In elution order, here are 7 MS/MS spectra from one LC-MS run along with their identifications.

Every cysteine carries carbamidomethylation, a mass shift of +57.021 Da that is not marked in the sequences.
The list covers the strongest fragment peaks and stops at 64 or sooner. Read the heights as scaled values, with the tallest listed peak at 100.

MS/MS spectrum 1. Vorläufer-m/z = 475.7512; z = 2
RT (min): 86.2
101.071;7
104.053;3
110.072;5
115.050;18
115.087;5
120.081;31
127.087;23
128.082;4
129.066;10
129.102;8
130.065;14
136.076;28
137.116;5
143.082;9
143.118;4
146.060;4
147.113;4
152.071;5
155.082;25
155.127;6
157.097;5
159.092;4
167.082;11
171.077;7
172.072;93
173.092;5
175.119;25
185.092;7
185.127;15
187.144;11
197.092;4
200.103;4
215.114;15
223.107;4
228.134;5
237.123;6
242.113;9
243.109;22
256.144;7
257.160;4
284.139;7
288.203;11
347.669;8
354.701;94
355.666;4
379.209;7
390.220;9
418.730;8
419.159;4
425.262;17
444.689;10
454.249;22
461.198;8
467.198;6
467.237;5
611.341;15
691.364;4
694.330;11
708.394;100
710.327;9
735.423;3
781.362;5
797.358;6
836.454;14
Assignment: (+43.01)-AGAPWHLR (prob. 99%)
Ions assigned:
708.394  y5
354.701  y5++
172.072  b2
175.119  y1
243.109  b3
115.050  b1
425.262  y3
611.341  y4
215.114  a3
836.454  y7
288.203  y2
129.066  int GA
390.220  y6++
418.730  y7++
101.071  int GA-CO
256.144  int PW-CO
284.139  int PW
467.237  precursor-NH3++
110.072  immonium H
691.364  y5-NH3
159.092  immonium W

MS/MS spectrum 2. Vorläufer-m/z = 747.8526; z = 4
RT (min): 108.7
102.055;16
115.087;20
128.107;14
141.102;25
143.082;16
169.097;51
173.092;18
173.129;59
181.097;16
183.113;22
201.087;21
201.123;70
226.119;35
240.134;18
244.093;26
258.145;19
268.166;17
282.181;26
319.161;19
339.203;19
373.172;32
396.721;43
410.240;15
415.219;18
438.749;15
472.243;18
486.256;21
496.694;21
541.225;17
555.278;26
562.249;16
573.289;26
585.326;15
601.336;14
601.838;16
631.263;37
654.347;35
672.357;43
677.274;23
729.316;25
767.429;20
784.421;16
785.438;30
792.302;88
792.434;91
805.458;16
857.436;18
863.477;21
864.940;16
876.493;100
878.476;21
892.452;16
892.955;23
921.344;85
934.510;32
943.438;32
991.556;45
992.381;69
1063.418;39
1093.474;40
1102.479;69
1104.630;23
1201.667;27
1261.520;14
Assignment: VTVDTGVIPASEEKAETPTAAEDDNEGDK (prob. 90%)
Ions assigned:
792.302  y7
921.344  y8
201.123  b2
1102.479  y21++
992.381  y9
173.129  a2
169.097  int PA
672.357  b7
1093.474  y21-H2O++
1063.418  y10
631.263  y12++
654.347  b7-H2O
373.172  int VDTG
785.438  b8
555.278  b6-H2O
244.093  int NE
282.181  b3-H2O
573.289  b6
141.102  int PA-CO
677.274  y6
183.113  b2-H2O
201.087  int AE
496.694  y9++
115.087  int AA-CO
767.429  b8-H2O
319.161  y3
258.145  int EK
173.092  int TA
240.134  int EK-H2O
415.219  b4
102.055  immonium E
562.249  y5
143.082  int AA
1261.520  y12

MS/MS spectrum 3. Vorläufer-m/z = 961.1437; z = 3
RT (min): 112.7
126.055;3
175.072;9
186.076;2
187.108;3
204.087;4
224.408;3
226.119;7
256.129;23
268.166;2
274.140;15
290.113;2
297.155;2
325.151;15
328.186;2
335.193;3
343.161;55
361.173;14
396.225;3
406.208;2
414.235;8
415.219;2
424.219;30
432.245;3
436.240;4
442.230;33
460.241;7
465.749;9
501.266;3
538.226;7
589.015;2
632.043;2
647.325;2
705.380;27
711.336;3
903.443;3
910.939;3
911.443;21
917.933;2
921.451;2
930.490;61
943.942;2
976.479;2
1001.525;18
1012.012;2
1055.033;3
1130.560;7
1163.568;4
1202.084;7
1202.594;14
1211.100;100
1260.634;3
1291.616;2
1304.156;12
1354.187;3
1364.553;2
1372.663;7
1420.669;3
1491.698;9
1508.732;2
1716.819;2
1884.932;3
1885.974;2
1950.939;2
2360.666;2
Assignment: SSVSVPSESHPLSTINQEAPQPTATSTK at M+1 (prob. 90%)
Ions assigned:
1211.100  y23++
930.490  y9
343.161  b4-H2O
442.230  b5-H2O
424.219  int PQPT
705.380  y7
256.129  b3-H2O
1001.525  y10
274.140  b3
361.173  b4
1202.594  y23-NH3++
1304.156  y25++
175.072  b2
465.749  y9++
538.226  int PSESH
460.241  b5
1130.560  y11
226.119  int PQ
1372.663  y13
1202.084  y23-H2O++
436.240  y4
432.245  a5
187.108  int SV
335.193  y3
1260.634  y24++
501.266  y10++
1950.939  b19
297.155  int APQ

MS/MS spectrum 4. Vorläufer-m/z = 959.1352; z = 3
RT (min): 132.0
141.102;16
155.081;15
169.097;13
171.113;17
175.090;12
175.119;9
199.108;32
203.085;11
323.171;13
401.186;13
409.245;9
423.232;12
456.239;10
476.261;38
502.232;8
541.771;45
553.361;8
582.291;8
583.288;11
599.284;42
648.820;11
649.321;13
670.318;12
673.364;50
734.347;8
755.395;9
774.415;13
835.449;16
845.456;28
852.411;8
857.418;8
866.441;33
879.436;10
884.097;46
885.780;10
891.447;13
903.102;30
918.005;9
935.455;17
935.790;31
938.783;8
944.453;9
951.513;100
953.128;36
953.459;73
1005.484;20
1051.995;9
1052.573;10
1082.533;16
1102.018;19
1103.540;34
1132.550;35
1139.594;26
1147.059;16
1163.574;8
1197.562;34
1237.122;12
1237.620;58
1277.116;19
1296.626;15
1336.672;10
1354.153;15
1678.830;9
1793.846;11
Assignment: APGPPYSPVPAESESLVN(+0.98)GNHTPQTATR (prob. 90%)
Ions assigned:
953.459  precursor-NH3+++
673.364  y6
884.097  y25+++
541.771  y10++
599.284  y11++
953.128  precursor-H2O+++
1103.540  y21++
1197.562  y11
866.441  b9
199.108  int TP
935.790  y27+++ M+1
903.102  y26+++
1005.484  y19++
1277.116  y24++
1102.018  b22++
171.113  int TP-CO
935.455  y27+++
141.102  a2
1147.059  y22++
1082.533  y10
1296.626  y12
1354.153  y26++
155.081  int PG
169.097  b2
774.415  y7
323.171  b4
649.321  y12++ M+1
670.318  b7
648.820  y12++
583.288  b6
1793.846  b18
456.239  y8++
175.119  y1
1678.830  b17
1163.574  b12

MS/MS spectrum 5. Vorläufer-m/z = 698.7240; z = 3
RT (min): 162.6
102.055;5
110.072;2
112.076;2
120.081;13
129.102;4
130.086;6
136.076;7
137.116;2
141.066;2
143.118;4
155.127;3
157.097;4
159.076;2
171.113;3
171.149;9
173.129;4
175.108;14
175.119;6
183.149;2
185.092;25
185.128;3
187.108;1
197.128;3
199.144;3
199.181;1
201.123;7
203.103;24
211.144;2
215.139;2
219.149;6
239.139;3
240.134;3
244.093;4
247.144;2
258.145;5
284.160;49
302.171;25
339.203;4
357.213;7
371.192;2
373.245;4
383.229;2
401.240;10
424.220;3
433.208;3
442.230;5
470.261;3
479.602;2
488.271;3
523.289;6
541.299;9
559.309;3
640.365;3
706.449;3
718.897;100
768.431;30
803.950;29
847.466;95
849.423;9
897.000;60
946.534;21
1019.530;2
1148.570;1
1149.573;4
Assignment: TTVVSAVPVMPRPPMASVVR (prob. 90%)
Ions assigned:
718.897  y13++
847.466  y16++
897.000  y17++
284.160  b3-H2O
768.431  y14++
803.950  y15++
185.092  b2-H2O
302.171  b3
203.103  b2
946.534  y18++
175.108  a2
401.240  b4
541.299  b6-H2O
171.149  int VV-CO
357.213  int VVSA
201.123  int TV
175.119  y1
258.145  int VSA
373.245  a4
143.118  int AV-CO
173.129  int TV-CO
640.365  b7-H2O
559.309  b6
240.134  int VSA-H2O
171.113  int AV
199.144  int VV
488.271  b5
197.128  int VP
470.261  b5-H2O
141.066  int SA-H2O
383.229  b4-H2O
159.076  int SA
187.108  int VS

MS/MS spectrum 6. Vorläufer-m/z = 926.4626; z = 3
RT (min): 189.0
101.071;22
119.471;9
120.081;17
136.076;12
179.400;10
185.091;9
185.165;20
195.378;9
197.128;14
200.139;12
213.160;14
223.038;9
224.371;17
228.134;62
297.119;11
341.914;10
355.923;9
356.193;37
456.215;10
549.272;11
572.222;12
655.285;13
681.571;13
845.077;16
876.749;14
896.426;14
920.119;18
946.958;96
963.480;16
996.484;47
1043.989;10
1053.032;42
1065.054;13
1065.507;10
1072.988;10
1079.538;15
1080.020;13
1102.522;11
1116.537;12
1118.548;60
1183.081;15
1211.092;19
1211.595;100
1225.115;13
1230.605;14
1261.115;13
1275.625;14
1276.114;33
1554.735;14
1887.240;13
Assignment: INQGQMLVTFADSHSALSVLDVDGMK at M+1 (prob. 90%)
Ions assigned:
1211.595  y23++ M+1
946.958  y18++
228.134  b2
1118.548  y21++
996.484  y19++
1053.032  y20++
356.193  b3
101.071  immonium Q
185.165  int LV-CO
1211.092  y23++
920.119  precursor-H2O+++
120.081  immonium F
963.480  y9
213.160  int LV
896.426  y17++
655.285  b6-NH3
200.139  a2
549.272  y5

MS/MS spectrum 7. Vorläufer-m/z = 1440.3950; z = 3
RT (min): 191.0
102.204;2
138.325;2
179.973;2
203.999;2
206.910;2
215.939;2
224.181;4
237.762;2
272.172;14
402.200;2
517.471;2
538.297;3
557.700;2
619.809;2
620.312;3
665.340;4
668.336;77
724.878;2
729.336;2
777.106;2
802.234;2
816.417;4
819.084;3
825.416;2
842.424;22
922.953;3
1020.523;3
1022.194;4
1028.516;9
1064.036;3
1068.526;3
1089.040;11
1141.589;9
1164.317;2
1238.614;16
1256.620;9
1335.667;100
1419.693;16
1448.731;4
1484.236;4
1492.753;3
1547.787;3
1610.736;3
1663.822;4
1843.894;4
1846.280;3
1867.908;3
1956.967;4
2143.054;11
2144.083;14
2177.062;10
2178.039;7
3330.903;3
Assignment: GGHTNVVSYLLDYPNNVLSVPTTDVSQLPPPSQDQSQVPR (prob. 90%)
Ions assigned:
1335.667  y12
668.336  y12++
1419.693  b13
1238.614  y11
272.172  y2
2143.054  b20
1089.040  y20++
2177.062  y20
1028.516  b10
1256.620  b12
1141.589  b11
1484.236  b28-NH3++
1663.822  y15
1956.967  b18
1843.894  b17
665.340  b7
1448.731  y13
1492.753  b28++
620.312  b12-NH3++
538.297  int PNNVL
619.809  y11++
724.878  y13++

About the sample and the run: Sample organism: Homo sapiens. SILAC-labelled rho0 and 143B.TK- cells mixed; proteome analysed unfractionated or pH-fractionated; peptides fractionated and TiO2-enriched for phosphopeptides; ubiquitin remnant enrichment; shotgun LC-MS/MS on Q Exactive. Experimental condition: material: cells; strain: 143B.TK- and its rho0 derivative (mixed); method: SILAC labelling, Q Exactive; silac mix: rho0 cells versus parental 143B.TK- cells. Proteolysis: trypsin. Fragmentation was carried out by HCD.